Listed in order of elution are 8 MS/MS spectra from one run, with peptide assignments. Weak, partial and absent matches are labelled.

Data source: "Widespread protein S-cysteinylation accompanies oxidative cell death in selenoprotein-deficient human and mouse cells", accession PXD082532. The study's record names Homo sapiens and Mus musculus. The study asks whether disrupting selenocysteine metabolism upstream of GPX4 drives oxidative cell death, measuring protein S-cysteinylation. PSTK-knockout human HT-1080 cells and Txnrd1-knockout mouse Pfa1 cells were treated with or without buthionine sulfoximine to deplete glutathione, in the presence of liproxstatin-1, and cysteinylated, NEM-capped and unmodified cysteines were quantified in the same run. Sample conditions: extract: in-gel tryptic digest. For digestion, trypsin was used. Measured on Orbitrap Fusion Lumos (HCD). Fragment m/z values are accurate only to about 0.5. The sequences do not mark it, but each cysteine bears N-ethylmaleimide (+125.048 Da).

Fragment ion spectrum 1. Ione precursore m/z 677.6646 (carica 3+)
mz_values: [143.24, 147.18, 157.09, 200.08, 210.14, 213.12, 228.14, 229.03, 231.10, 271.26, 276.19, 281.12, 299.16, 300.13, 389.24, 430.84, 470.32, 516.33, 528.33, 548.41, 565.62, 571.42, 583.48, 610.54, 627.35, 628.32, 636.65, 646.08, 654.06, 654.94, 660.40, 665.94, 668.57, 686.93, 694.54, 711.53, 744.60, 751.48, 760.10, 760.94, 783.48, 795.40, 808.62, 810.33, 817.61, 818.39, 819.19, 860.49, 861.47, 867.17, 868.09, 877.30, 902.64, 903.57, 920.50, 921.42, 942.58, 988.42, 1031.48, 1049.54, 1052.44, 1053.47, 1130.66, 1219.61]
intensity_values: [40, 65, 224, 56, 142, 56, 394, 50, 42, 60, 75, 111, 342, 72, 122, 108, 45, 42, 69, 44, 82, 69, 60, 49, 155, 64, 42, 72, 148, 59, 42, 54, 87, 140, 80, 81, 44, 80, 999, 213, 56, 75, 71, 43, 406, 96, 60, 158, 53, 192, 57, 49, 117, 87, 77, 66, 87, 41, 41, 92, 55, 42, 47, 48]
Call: (ac)-GGAAVDPDSGLEHSAHVLEK
Posterior probability: 85%
Chemical formula: C86H135N25O32; Monoisotopic mass: 2029.9705 Da; Residues the ladder does not order: G1-G2, G10-L11, A15-V17
What each peak is:
147.18  y1
157.09  b2
200.08  a3
210.14  b3-H2O
228.14  b3
276.19  y2
281.12  b4-H2O
299.16  b4
389.24  y3
470.32  y4-H2O
610.54  y11^2
654.06  y12^2
668.57  b14^2
711.53  y13^2
760.10  y14^2
783.48  y7
817.61  y15^2
867.17  y16^2
902.64  y17^2
920.50  y8
1031.48  y9-H2O
1049.54  y9
1219.61  y11

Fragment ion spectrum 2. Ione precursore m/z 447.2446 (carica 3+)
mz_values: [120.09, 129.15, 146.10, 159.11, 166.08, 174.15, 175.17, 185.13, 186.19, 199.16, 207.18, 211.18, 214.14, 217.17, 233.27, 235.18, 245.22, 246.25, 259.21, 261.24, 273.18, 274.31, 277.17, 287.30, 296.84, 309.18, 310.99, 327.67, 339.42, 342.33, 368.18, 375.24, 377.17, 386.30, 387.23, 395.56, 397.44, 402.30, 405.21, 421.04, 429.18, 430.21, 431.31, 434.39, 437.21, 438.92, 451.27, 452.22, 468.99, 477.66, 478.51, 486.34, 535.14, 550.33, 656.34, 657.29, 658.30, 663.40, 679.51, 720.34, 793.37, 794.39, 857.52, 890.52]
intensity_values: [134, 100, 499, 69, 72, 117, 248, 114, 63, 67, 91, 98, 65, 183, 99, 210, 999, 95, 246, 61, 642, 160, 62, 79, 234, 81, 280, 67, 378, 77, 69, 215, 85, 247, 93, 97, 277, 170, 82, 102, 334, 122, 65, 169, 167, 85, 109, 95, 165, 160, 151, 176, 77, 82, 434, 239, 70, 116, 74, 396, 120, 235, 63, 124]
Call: (+26)-VFIPHGLIM(ox)DR
Posterior probability: 85%
Monoisotopic mass: 1338.7118 Da; Residues the ladder does not order: V1-F2, M9-D10
What each peak is:
120.09  imm. F
175.17  y1
245.22  a2
273.18  b2
310.99  b5^2
339.42  b6^2
368.18  b3-H2O
386.30  b3
429.18  y7^2
437.21  y3
477.66  y8^2
550.33  y4
663.40  y5
720.34  y6
857.52  y7

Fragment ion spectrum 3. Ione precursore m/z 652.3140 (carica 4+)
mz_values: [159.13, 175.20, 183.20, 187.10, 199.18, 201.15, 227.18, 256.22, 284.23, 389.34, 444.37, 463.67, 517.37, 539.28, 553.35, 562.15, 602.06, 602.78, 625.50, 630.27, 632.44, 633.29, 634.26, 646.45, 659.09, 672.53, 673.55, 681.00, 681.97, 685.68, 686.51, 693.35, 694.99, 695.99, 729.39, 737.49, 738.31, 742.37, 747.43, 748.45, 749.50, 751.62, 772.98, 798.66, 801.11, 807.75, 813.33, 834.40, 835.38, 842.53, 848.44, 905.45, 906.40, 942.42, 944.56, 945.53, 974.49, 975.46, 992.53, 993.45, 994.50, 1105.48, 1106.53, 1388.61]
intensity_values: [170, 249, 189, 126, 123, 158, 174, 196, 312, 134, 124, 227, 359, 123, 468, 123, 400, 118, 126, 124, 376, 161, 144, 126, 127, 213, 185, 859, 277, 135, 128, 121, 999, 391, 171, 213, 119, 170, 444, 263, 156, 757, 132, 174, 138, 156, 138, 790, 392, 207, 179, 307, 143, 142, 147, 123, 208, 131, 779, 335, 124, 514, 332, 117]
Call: unidentified

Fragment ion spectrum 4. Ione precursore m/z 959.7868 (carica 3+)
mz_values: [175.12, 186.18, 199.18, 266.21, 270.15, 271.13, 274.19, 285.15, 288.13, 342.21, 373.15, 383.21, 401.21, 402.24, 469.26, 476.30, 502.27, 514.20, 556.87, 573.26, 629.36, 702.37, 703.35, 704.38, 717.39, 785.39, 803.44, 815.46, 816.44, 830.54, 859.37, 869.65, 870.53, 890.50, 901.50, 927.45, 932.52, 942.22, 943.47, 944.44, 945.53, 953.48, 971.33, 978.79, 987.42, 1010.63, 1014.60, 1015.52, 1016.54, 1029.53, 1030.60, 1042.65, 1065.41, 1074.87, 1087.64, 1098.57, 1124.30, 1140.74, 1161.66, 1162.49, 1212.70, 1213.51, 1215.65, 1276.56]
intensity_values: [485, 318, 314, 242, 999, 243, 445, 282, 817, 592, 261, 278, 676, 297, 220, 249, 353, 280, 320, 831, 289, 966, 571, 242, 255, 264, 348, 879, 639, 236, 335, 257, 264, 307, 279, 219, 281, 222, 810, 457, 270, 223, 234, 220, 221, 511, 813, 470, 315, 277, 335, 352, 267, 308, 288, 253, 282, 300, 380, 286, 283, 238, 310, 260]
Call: SSILLDVKPWDDETDM(ox)AQLEACVR with an M+2 precursor
Posterior probability: 85%
Not ruled out: SSILLDVKPWDDETDM(ox)AQ(deam)LEACVR with an M+1 precursor (15%)
A deamidated peptide is hard to tell from a heavier isotope of the unmodified one.
Chemical formula: C123H195N31O44S2; Monoisotopic mass: 2874.3416 Da; From protein: Elongation factor 1-delta (EEF1D, P29692); Protein's organism: Homo sapiens; Residues the ladder does not order: P9-T14, V23-R24
What each peak is (best match):
175.12  y1 or b2
270.15  b3-H2O
274.19  y2
288.13  b3
383.21  b4-H2O
401.21  b4
502.27  y3
514.20  b5
573.26  y4
629.36  b6
702.37  y5
703.35  y5+i
815.46  y6
901.50  y22^3
943.47  y7
944.44  y7+i
1010.63  y16^2
1014.60  y8
1015.52  y8+i
1074.87  y17^2
1087.64  b19^2
1124.30  y18^2
1161.66  y9
1162.49  y9+i
1276.56  y10

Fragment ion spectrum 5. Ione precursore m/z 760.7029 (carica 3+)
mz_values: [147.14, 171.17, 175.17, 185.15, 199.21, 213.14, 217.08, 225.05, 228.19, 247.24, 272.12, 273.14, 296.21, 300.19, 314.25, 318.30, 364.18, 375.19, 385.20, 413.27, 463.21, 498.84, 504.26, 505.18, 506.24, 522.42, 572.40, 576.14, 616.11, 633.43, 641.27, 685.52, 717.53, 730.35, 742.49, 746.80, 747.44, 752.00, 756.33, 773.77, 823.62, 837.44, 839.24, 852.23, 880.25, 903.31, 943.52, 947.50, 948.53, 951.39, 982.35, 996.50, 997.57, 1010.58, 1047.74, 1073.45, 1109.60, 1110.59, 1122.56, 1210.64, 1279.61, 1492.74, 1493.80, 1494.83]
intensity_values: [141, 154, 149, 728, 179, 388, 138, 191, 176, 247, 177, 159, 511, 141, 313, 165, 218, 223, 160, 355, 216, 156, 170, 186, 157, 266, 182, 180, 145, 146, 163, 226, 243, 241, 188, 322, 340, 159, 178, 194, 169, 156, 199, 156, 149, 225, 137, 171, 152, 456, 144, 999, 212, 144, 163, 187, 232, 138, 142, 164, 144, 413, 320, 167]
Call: (ac)-QFGFIVLTTSAGIM(ox)DHEEAR
Posterior probability: 90%
Chemical formula: C100H154N26O33S; Monoisotopic mass: 2279.0892 Da; From protein: Small ribosomal subunit protein uS8 (RPS15A, P62244); Protein's organism: Homo sapiens; Residues the ladder does not order: G3-F4, S10-A11, G12-I13, E17-A19
What each peak is:
171.17  b1
175.17  y1
228.19  y2-H2O
300.19  b2-H2O
318.30  b2 or b5^2
375.19  y3 or b3
504.26  y4
505.18  b4-NH3
522.42  b4
616.11  y11^2
641.27  y5
717.53  y13^2
756.33  y6
773.77  y14^2
823.62  y15^2
880.25  y16^2 or b16-H2O^2
903.31  y7
982.35  y18^2
1073.45  y9

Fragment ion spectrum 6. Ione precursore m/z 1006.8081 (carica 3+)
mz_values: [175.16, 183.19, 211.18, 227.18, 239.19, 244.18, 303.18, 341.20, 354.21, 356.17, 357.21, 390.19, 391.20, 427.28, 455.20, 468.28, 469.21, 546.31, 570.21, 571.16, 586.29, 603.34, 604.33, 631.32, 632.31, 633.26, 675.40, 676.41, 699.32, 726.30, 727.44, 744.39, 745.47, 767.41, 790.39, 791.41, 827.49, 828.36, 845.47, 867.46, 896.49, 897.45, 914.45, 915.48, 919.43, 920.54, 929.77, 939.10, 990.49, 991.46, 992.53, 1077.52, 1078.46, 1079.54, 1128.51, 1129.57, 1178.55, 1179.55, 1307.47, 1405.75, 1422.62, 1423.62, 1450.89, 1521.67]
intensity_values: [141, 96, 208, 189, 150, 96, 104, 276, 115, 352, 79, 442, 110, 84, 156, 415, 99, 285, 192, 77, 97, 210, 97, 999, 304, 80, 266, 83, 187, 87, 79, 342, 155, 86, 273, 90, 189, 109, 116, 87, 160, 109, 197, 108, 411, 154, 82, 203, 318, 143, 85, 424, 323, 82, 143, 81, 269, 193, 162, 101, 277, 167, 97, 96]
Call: (+26)-VLDNYLTSPLPEEVDETSAEDEGVSQR
Posterior probability: 85%
Monoisotopic mass: 3017.3989 Da; From protein: Chloride intracellular channel protein 1 (CLIC1, O00299); Protein's organism: Homo sapiens; Residues the ladder does not order: V1-L2, S8-L10, P11-E13, G23-V24
What each peak is:
175.16  y1
211.18  a2
239.19  b2
303.18  y2
354.21  b3
390.19  y3
391.20  y3+i
468.28  b4
469.21  b4+i
546.31  y5
603.34  a5
631.32  b5
632.31  b5+i
675.40  y6
676.41  y6+i
744.39  b6
745.47  b6+i
790.39  y7
791.41  y7+i
827.49  b7-H2O
828.36  b7-H2O+i
845.47  b7
914.45  b8-H2O
919.43  y8
920.54  y8+i
939.10  y17^2
990.49  y9
991.46  y9+i
1077.52  y10
1078.46  y10+i
1178.55  y11
1179.55  y11+i
1307.47  y12
1422.62  y13
1423.62  y13+i
1521.67  y14

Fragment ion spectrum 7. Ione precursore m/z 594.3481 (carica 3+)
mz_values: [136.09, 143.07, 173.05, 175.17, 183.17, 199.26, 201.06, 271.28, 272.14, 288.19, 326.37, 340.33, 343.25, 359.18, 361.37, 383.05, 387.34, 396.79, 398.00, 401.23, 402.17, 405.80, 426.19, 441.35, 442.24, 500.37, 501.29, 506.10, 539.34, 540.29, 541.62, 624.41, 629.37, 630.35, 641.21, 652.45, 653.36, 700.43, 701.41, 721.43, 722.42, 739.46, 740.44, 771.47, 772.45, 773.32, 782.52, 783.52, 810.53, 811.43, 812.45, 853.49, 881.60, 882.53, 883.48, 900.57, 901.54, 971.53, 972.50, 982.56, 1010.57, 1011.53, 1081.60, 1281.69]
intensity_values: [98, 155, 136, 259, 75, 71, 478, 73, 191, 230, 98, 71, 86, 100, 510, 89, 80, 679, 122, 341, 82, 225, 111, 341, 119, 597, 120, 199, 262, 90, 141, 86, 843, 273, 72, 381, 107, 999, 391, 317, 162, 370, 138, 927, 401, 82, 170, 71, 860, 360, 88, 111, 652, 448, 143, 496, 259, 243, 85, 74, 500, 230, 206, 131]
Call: (ac)-RQVLLSAAEAAEVILR
Posterior probability: 60%
What each peak is:
175.17  y1
199.26  b1
271.28  y2-NH3
288.19  y2
401.23  y3
402.17  y3+i
405.80  b7^2
426.19  b3
441.35  b8^2
500.37  y4
501.29  y4+i
506.10  b9^2
539.34  b4
540.29  b4+i
541.62  b10^2
624.41  a5
629.37  y5
630.35  y5+i
641.21  b12^2
652.45  b5
653.36  b5+i
700.43  y6
701.41  y6+i
721.43  b6-H2O
739.46  b6
740.44  b6+i
771.47  y7
772.45  y7+i
782.52  a7
810.53  b7
811.43  b7+i
881.60  b8
882.53  b8+i
900.57  y8
901.54  y8+i
971.53  y9
972.50  y9+i
982.56  a9
1010.57  b9
1011.53  b9+i
1081.60  b10
1281.69  b12

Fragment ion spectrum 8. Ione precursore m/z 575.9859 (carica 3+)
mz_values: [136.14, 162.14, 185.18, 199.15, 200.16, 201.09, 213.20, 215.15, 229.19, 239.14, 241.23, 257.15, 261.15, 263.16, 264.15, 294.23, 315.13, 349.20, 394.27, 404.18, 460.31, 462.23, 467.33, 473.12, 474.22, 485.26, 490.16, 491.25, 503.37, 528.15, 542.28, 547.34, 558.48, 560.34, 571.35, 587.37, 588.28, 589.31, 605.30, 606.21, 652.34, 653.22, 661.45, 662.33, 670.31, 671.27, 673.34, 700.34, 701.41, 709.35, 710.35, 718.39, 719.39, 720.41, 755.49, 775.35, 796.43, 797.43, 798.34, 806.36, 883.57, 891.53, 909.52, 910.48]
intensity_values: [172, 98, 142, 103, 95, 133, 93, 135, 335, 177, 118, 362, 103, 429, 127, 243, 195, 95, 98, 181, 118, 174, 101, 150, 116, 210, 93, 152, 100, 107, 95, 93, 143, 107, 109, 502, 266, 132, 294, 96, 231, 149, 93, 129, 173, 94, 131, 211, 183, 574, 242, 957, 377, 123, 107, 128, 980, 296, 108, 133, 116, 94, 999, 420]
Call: (ac)-TLFSNIVLSGGSTLFK
Posterior probability: 90%
Chemical formula: C80H128N18O24; Monoisotopic mass: 1724.9349 Da; Residues the ladder does not order: T1-L2, G11-L14, F15-K16
What each peak is:
229.19  a2
239.14  b2-H2O
257.15  b2
294.23  y2
404.18  b3
491.25  b4
587.37  b5-H2O
605.30  b5
606.21  b5+i
652.34  y6
662.33  y13^2
700.34  b6-H2O
709.35  y7
710.35  y7+i
718.39  b6
719.39  b6+i
796.43  y8
797.43  y8+i
909.52  y9
910.48  y9+i